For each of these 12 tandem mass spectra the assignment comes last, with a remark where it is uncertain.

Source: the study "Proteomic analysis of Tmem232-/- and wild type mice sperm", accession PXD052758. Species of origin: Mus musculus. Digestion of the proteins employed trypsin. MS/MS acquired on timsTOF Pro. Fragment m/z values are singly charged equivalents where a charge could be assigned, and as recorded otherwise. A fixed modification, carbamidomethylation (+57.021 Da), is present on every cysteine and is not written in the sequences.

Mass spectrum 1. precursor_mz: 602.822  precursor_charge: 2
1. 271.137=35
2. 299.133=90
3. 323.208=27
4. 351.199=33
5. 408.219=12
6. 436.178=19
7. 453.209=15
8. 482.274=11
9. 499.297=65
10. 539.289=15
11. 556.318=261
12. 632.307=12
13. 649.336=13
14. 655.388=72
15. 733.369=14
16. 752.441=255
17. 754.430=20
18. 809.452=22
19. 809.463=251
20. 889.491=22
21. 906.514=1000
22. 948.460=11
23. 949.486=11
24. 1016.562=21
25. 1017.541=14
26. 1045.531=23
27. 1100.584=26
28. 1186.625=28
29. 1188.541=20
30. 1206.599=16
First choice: [+26.0157]-SGQPGPVGPAGVR
Probability: 0.75
Runners-up: anything else 0.25
Neutral mass: 1203.629 Da
Assignments:
1. 271.137=35 a3
2. 299.133=90 b3
3. 323.208=27 ?
4. 351.199=33 ?
5. 408.219=12 ?
6. 436.178=19 b5-NH3
7. 453.209=15 b5
8. 482.274=11 y5-NH3
9. 499.297=65 y5
10. 539.289=15 y6-NH3
11. 556.318=261 y6
12. 632.307=12 b7-NH3
13. 649.336=13 b7
14. 655.388=72 y7
15. 733.369=14 ?
16. 752.441=255 y8
17. 754.430=20 ?
18. 809.452=22 ?
19. 809.463=251 y9
20. 889.491=22 y10-NH3
21. 906.514=1000 y10
22. 948.460=11 ?
23. 949.486=11 ?
24. 1016.562=21 ?
25. 1017.541=14 y11-NH3
26. 1045.531=23 ?
27. 1100.584=26 ?
28. 1186.625=28 ?
29. 1188.541=20 ?
30. 1206.599=16 ?

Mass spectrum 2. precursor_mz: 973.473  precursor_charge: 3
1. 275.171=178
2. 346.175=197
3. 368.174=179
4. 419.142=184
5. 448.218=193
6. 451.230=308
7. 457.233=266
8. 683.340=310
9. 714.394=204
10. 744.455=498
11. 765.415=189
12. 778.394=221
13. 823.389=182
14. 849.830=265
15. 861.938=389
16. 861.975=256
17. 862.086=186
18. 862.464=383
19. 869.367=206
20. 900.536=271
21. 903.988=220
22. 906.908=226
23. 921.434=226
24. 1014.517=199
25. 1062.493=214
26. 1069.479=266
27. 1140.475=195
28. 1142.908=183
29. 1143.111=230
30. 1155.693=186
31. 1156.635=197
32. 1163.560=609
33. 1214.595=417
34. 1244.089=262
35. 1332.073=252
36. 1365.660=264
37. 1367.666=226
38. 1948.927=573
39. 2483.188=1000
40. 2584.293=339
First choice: TAYVGTSNWSEDYFSHTAGVGLIVSQK at M+1
Probability: 0.45
Runners-up: TAYVGTSN[+0.9840]WSEDYFSHTAGVGLIVSQK 0.05; anything else 0.50
Either deamidation, or the instrument picked a heavier isotope.
Neutral mass: 2917.397 Da (M+1 peak)
Assignments for the leading candidate:
1. 275.171=178 y2
2. 346.175=197 ?
3. 368.174=179 ?
4. 419.142=184 ?
5. 448.218=193 ?
6. 451.230=308 ?
7. 457.233=266 ?
8. 683.340=310 ?
9. 714.394=204 ?
10. 744.455=498 y7
11. 765.415=189 ?
12. 778.394=221 ?
13. 823.389=182 ?
14. 849.830=265 ?
15. 861.938=389 ?
16. 861.975=256 ?
17. 862.086=186 ?
18. 862.464=383 ?
19. 869.367=206 ?
20. 900.536=271 y9
21. 903.988=220 ?
22. 906.908=226 ?
23. 921.434=226 ?
24. 1014.517=199 ?
25. 1062.493=214 ?
26. 1069.479=266 ?
27. 1140.475=195 ?
28. 1142.908=183 ?
29. 1143.111=230 ?
30. 1155.693=186 ?
31. 1156.635=197 ?
32. 1163.560=609 ?
33. 1214.595=417 ?
34. 1244.089=262 ?
35. 1332.073=252 ?
36. 1365.660=264 ?
37. 1367.666=226 ?
38. 1948.927=573 ?
39. 2483.188=1000 y23
40. 2584.293=339 ?

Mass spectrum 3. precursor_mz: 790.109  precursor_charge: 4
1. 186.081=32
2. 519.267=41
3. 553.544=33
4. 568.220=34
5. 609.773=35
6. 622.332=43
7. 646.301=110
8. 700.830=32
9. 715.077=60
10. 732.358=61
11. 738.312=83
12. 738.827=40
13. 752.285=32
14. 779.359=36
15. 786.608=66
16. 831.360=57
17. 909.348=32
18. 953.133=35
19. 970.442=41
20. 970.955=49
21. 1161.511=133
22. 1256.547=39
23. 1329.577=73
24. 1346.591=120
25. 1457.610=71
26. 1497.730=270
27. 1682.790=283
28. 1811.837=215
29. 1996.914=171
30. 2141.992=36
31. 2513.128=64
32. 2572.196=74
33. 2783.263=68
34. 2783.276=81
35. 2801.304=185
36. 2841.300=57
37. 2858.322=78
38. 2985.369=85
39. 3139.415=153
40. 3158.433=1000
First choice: GDQGPMGHQGPVGQEGEPGRP[+15.9949]GSP[+15.9949]GLP[+15.9949]GMP[+15.9949]GR
Probability: 0.10
Runners-up: GDQGPMGHQGPVGQEGEP[+15.9949]GRPGSP[+15.9949]GLP[+15.9949]GMP[+15.9949]GR 0.10; GDQGPMGHQGPVGQEGEP[+15.9949]GRP[+15.9949]GSPGLP[+15.9949]GMP[+15.9949]GR 0.10; anything else 0.70
The peaks do not settle the modification site.
Neutral mass: 3156.407 Da
Assignments for the leading candidate:
1. 186.081=32 ?
2. 519.267=41 ?
3. 553.544=33 ?
4. 568.220=34 b6-H2O
5. 609.773=35 b13 2+
6. 622.332=43 ?
7. 646.301=110 y6
8. 700.830=32 ?
9. 715.077=60 ?
10. 732.358=61 ?
11. 738.312=83 ?
12. 738.827=40 ?
13. 752.285=32 ?
14. 779.359=36 ?
15. 786.608=66 ?
16. 831.360=57 b17 2+
17. 909.348=32 ?
18. 953.133=35 ?
19. 970.442=41 y19 2+
20. 970.955=49 ?
21. 1161.511=133 b12
22. 1256.547=39 ?
23. 1329.577=73 ?
24. 1346.591=120 b14
25. 1457.610=71 ?
26. 1497.730=270 ?
27. 1682.790=283 y17
28. 1811.837=215 y18
29. 1996.914=171 y20
30. 2141.992=36 ?
31. 2513.128=64 ?
32. 2572.196=74 y26
33. 2783.263=68 y28-NH3
34. 2783.276=81 ?
35. 2801.304=185 ?
36. 2841.300=57 ?
37. 2858.322=78 ?
38. 2985.369=85 y30
39. 3139.415=153 ?
40. 3158.433=1000 ?

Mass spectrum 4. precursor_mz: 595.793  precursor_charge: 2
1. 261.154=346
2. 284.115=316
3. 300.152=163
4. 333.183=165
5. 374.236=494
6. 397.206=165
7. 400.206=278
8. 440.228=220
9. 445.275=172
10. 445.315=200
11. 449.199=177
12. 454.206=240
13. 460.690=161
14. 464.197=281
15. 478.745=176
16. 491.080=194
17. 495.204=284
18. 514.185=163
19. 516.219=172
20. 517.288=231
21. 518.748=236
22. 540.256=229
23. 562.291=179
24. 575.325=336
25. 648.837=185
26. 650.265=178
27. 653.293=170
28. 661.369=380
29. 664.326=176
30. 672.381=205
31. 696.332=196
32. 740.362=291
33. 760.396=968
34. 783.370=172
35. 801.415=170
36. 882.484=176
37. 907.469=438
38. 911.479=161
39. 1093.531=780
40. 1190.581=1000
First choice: PDAFWEALGGK
Probability: 0.99
Runners-up: none
PTMs: none | Monoisotopic mass: 1189.5768 Da | Species: Mus musculus | Neutral mass: 1189.571 Da | Termini: one end was not made by the enzyme
Assignments:
1. 261.154=346 y3
2. 284.115=316 ?
3. 300.152=163 ?
4. 333.183=165 ?
5. 374.236=494 y4
6. 397.206=165 ?
7. 400.206=278 ?
8. 440.228=220 ?
9. 445.275=172 y5
10. 445.315=200 ?
11. 449.199=177 ?
12. 454.206=240 ?
13. 460.690=161 ?
14. 464.197=281 ?
15. 478.745=176 ?
16. 491.080=194 ?
17. 495.204=284 ?
18. 514.185=163 ?
19. 516.219=172 ?
20. 517.288=231 ?
21. 518.748=236 ?
22. 540.256=229 ?
23. 562.291=179 ?
24. 575.325=336 ?
25. 648.837=185 ?
26. 650.265=178 ?
27. 653.293=170 ?
28. 661.369=380 ?
29. 664.326=176 ?
30. 672.381=205 ?
31. 696.332=196 ?
32. 740.362=291 ?
33. 760.396=968 y7
34. 783.370=172 ?
35. 801.415=170 ?
36. 882.484=176 ?
37. 907.469=438 y8
38. 911.479=161 ?
39. 1093.531=780 y10
40. 1190.581=1000 parent

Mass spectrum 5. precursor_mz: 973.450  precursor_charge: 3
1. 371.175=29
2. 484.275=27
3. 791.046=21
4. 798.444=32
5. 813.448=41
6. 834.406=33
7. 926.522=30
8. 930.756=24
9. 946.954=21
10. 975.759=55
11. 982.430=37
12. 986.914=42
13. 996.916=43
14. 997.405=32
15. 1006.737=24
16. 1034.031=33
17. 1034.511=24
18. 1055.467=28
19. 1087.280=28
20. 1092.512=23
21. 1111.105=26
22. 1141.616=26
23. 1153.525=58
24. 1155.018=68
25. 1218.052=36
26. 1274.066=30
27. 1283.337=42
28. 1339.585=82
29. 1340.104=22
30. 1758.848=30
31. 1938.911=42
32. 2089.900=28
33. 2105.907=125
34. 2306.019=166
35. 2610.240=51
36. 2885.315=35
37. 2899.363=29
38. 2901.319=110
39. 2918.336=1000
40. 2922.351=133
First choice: LQELESLIANLGTGDDM[+15.9949]VTDQAFEDR with a sodium ion in place of a proton (+21.982 Da) (unlocalised)
Probability: 0.40
Runners-up: anything else 0.60
Neutral mass: 2917.328 Da
Assignments:
1. 371.175=29 ?
2. 484.275=27 b4
3. 791.046=21 ?
4. 798.444=32 ?
5. 813.448=41 b7
6. 834.406=33 ?
7. 926.522=30 b8
8. 930.756=24 ?
9. 946.954=21 ?
10. 975.759=55 ?
11. 982.430=37 ?
12. 986.914=42 ?
13. 996.916=43 y18 2+
14. 997.405=32 ?
15. 1006.737=24 ?
16. 1034.031=33 ?
17. 1034.511=24 ?
18. 1055.467=28 ?
19. 1087.280=28 ?
20. 1092.512=23 ?
21. 1111.105=26 ?
22. 1141.616=26 ?
23. 1153.525=58 y21 2+
24. 1155.018=68 ?
25. 1218.052=36 y22 2+
26. 1274.066=30 ?
27. 1283.337=42 ?
28. 1339.585=82 ?
29. 1340.104=22 ?
30. 1758.848=30 ?
31. 1938.911=42 ?
32. 2089.900=28 ?
33. 2105.907=125 y19
34. 2306.019=166 y21
35. 2610.240=51 ?
36. 2885.315=35 ?
37. 2899.363=29 ?
38. 2901.319=110 ?
39. 2918.336=1000 parent
40. 2922.351=133 ?

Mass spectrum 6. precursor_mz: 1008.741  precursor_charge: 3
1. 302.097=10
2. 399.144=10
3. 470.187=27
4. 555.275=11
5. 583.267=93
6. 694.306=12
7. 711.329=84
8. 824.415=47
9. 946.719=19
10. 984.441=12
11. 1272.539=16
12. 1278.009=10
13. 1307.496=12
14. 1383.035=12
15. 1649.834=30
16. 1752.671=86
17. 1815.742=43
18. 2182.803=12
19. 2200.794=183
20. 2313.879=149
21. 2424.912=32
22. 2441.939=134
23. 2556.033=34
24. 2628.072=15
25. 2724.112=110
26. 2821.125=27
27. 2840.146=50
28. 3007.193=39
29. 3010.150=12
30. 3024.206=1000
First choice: GEDPALQICCQPSCTPHPVCCHCPGS
Probability: 0.90
Runners-up: none
PTMs: only the fixed ones | Monoisotopic mass: 3023.1911 Da | Species: Mus musculus | Neutral mass: 3023.201 Da | Termini: one end was not made by the enzyme
Assignments:
1. 302.097=10 b3
2. 399.144=10 b4
3. 470.187=27 b5
4. 555.275=11 a6
5. 583.267=93 b6
6. 694.306=12 b7-NH3
7. 711.329=84 b7
8. 824.415=47 b8
9. 946.719=19 y24 3+
10. 984.441=12 b9
11. 1272.539=16 b11
12. 1278.009=10 y21 2+
13. 1307.496=12 y11
14. 1383.035=12 b23 2+
15. 1649.834=30 ?
16. 1752.671=86 y15
17. 1815.742=43 ?
18. 2182.803=12 y18-H2O
19. 2200.794=183 y18
20. 2313.879=149 y19
21. 2424.912=32 y20-NH3
22. 2441.939=134 y20
23. 2556.033=34 ?
24. 2628.072=15 ?
25. 2724.112=110 ?
26. 2821.125=27 y24-NH3
27. 2840.146=50 ?
28. 3007.193=39 ?
29. 3010.150=12 ?
30. 3024.206=1000 parent

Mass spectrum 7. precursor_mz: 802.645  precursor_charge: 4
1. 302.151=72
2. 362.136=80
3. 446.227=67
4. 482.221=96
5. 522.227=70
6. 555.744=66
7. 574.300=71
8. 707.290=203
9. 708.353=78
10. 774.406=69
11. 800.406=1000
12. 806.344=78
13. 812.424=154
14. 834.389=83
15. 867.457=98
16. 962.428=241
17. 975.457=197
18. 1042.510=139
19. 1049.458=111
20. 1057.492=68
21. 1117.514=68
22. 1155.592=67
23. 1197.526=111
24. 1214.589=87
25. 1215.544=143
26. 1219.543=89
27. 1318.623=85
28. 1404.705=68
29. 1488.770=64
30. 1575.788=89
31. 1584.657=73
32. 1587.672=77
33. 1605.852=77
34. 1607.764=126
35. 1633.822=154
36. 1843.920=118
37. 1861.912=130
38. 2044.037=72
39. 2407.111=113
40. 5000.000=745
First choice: HSIHQTEEPSSLQTGSSVFIHQDLTSVDK
Probability: 0.90
Runners-up: none
PTMs: none | Monoisotopic mass: 3206.5480 Da | Species: Mus musculus | Neutral mass: 3206.551 Da | Termini: one end was not made by the enzyme
Assignments:
1. 302.151=72 b5 2+
2. 362.136=80 ?
3. 446.227=67 ?
4. 482.221=96 ?
5. 522.227=70 ?
6. 555.744=66 ?
7. 574.300=71 ?
8. 707.290=203 ?
9. 708.353=78 ?
10. 774.406=69 ?
11. 800.406=1000 ?
12. 806.344=78 ?
13. 812.424=154 ?
14. 834.389=83 ?
15. 867.457=98 ?
16. 962.428=241 b8
17. 975.457=197 ?
18. 1042.510=139 y9
19. 1049.458=111 ?
20. 1057.492=68 ?
21. 1117.514=68 ?
22. 1155.592=67 y10
23. 1197.526=111 ?
24. 1214.589=87 ?
25. 1215.544=143 ?
26. 1219.543=89 ?
27. 1318.623=85 ?
28. 1404.705=68 ?
29. 1488.770=64 y13
30. 1575.788=89 y14
31. 1584.657=73 ?
32. 1587.672=77 ?
33. 1605.852=77 ?
34. 1607.764=126 ?
35. 1633.822=154 ?
36. 1843.920=118 y17-H2O
37. 1861.912=130 y17
38. 2044.037=72 y19-H2O
39. 2407.111=113 ?
40. 5000.000=745 ?

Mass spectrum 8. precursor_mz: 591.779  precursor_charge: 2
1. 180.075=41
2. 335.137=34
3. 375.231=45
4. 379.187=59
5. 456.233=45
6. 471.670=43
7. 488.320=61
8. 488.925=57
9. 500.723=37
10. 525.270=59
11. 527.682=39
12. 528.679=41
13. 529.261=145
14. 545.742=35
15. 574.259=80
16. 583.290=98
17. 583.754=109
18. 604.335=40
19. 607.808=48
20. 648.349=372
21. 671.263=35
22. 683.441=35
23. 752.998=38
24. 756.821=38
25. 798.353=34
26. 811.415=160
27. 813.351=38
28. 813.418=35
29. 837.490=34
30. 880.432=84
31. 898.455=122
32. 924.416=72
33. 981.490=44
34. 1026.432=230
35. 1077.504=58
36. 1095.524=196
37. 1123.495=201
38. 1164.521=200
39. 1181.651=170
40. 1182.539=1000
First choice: SNT[-18.0106]SYCLTVR
Probability: 0.75
Runners-up: SNTS[-18.0106]YCLTVR 0.10; anything else 0.15
The peaks do not settle the modification site.
Species: Mus musculus | Neutral mass: 1181.543 Da
Assignments for the leading candidate:
1. 180.075=41 ?
2. 335.137=34 ?
3. 375.231=45 y3
4. 379.187=59 ?
5. 456.233=45 ?
6. 471.670=43 ?
7. 488.320=61 y4
8. 488.925=57 ?
9. 500.723=37 ?
10. 525.270=59 ?
11. 527.682=39 ?
12. 528.679=41 ?
13. 529.261=145 ?
14. 545.742=35 ?
15. 574.259=80 ?
16. 583.290=98 ?
17. 583.754=109 ?
18. 604.335=40 ?
19. 607.808=48 ?
20. 648.349=372 y5
21. 671.263=35 ?
22. 683.441=35 ?
23. 752.998=38 ?
24. 756.821=38 ?
25. 798.353=34 ?
26. 811.415=160 y6
27. 813.351=38 ?
28. 813.418=35 ?
29. 837.490=34 ?
30. 880.432=84 y7-H2O
31. 898.455=122 y7
32. 924.416=72 ?
33. 981.490=44 y8
34. 1026.432=230 ?
35. 1077.504=58 y9-H2O
36. 1095.524=196 y9
37. 1123.495=201 ?
38. 1164.521=200 ?
39. 1181.651=170 ?
40. 1182.539=1000 ?

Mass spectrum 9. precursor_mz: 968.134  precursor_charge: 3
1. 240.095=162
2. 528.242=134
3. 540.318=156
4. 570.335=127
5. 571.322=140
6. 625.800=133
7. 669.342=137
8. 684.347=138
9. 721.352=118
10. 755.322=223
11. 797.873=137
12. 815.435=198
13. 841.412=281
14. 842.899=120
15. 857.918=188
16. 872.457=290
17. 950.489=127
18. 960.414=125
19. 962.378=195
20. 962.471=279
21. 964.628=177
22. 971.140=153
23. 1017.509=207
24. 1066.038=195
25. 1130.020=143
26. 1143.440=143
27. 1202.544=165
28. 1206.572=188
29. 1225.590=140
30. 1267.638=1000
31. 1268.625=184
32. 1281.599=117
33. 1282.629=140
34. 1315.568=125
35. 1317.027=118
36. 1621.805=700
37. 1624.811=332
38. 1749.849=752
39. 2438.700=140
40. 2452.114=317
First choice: GPTGSAGTSGPP[+15.9949]GLAGPP[+15.9949]GSP[+15.9949]GPQGSTGPQGIR
Probability: 0.30
Runners-up: anything else 0.70
Neutral mass: 2901.380 Da
Assignments:
1. 240.095=162 ?
2. 528.242=134 b7
3. 540.318=156 ?
4. 570.335=127 y5
5. 571.322=140 ?
6. 625.800=133 ?
7. 669.342=137 ?
8. 684.347=138 ?
9. 721.352=118 ?
10. 755.322=223 ?
11. 797.873=137 ?
12. 815.435=198 y8
13. 841.412=281 ?
14. 842.899=120 ?
15. 857.918=188 ?
16. 872.457=290 y9
17. 950.489=127 ?
18. 960.414=125 ?
19. 962.378=195 ?
20. 962.471=279 ?
21. 964.628=177 ?
22. 971.140=153 ?
23. 1017.509=207 ?
24. 1066.038=195 ?
25. 1130.020=143 ?
26. 1143.440=143 ?
27. 1202.544=165 ?
28. 1206.572=188 b15-H2O
29. 1225.590=140 ?
30. 1267.638=1000 y13
31. 1268.625=184 ?
32. 1281.599=117 b16
33. 1282.629=140 ?
34. 1315.568=125 ?
35. 1317.027=118 ?
36. 1621.805=700 ?
37. 1624.811=332 ?
38. 1749.849=752 y19
39. 2438.700=140 ?
40. 2452.114=317 ?

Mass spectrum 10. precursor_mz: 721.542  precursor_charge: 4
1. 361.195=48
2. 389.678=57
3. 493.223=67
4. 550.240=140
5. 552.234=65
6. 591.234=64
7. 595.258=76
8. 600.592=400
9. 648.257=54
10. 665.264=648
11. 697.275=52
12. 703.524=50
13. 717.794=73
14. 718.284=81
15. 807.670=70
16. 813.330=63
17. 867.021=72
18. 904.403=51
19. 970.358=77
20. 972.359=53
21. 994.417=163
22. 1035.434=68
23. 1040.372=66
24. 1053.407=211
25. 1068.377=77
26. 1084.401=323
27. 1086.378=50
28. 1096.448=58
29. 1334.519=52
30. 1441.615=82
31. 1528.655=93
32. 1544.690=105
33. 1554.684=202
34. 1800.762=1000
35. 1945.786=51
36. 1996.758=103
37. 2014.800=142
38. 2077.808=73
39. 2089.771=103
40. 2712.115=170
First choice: GDLCEHEENPCQLHEPCLN[+0.9840]GGTCR
Probability: 0.90
Runners-up: none
PTMs: deamidation on N19 | Monoisotopic mass: 2882.1476 Da | Species: Mus musculus | Neutral mass: 2882.139 Da
Assignments:
1. 361.195=48 ?
2. 389.678=57 y7 2+
3. 493.223=67 y4
4. 550.240=140 y5
5. 552.234=65 ?
6. 591.234=64 b10 2+
7. 595.258=76 ?
8. 600.592=400 y15 3+
9. 648.257=54 ?
10. 665.264=648 y6
11. 697.275=52 ?
12. 703.524=50 ?
13. 717.794=73 ?
14. 718.284=81 ?
15. 807.670=70 ?
16. 813.330=63 y20 3+
17. 867.021=72 ?
18. 904.403=51 ?
19. 970.358=77 b8
20. 972.359=53 ?
21. 994.417=163 ?
22. 1035.434=68 y9
23. 1040.372=66 ?
24. 1053.407=211 b17 2+
25. 1068.377=77 ?
26. 1084.401=323 b9
27. 1086.378=50 ?
28. 1096.448=58 ?
29. 1334.519=52 ?
30. 1441.615=82 ?
31. 1528.655=93 ?
32. 1544.690=105 ?
33. 1554.684=202 ?
34. 1800.762=1000 ?
35. 1945.786=51 b16
36. 1996.758=103 ?
37. 2014.800=142 ?
38. 2077.808=73 ?
39. 2089.771=103 ?
40. 2712.115=170 ?

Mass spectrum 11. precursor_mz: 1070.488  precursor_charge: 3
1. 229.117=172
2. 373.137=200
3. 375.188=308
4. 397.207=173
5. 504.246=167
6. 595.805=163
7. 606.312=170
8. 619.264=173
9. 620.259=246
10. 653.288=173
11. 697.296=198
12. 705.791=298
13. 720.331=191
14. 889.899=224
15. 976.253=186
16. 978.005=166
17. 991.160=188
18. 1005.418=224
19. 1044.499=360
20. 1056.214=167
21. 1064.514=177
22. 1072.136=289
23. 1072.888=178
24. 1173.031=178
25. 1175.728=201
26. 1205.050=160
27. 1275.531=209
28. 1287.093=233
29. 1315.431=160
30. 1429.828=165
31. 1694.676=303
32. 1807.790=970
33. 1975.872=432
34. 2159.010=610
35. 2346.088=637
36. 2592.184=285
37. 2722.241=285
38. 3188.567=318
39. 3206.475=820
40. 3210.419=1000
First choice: AHCLSEVEHDTMPADLPAIAADFVEDQEV
Probability: 0.60
Runners-up: anything else 0.40
Neutral mass: 3208.442 Da
Assignments:
1. 229.117=172 y2-H2O
2. 373.137=200 ?
3. 375.188=308 y3
4. 397.207=173 ?
5. 504.246=167 ?
6. 595.805=163 ?
7. 606.312=170 ?
8. 619.264=173 y5
9. 620.259=246 ?
10. 653.288=173 ?
11. 697.296=198 ?
12. 705.791=298 b12 2+
13. 720.331=191 ?
14. 889.899=224 ?
15. 976.253=186 ?
16. 978.005=166 ?
17. 991.160=188 ?
18. 1005.418=224 ?
19. 1044.499=360 b19 2+
20. 1056.214=167 ?
21. 1064.514=177 ?
22. 1072.136=289 ?
23. 1072.888=178 ?
24. 1173.031=178 b22 2+
25. 1175.728=201 ?
26. 1205.050=160 ?
27. 1275.531=209 ?
28. 1287.093=233 b24-H2O 2+
29. 1315.431=160 ?
30. 1429.828=165 ?
31. 1694.676=303 ?
32. 1807.790=970 ?
33. 1975.872=432 ?
34. 2159.010=610 b20
35. 2346.088=637 ?
36. 2592.184=285 ?
37. 2722.241=285 ?
38. 3188.567=318 ?
39. 3206.475=820 ?
40. 3210.419=1000 ?

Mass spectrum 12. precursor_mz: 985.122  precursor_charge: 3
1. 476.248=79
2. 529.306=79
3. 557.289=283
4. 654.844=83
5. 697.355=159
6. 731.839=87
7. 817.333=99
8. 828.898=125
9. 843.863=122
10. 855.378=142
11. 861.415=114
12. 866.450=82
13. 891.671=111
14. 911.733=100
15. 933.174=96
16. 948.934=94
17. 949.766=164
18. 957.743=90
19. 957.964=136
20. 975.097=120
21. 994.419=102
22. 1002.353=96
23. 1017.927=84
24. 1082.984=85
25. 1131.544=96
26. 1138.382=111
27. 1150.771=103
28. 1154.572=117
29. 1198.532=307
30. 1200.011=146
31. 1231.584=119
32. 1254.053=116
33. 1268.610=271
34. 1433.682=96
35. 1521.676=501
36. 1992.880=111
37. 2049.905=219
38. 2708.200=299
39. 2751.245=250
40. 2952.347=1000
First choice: no reliable match
Neutral mass: 2952.344 Da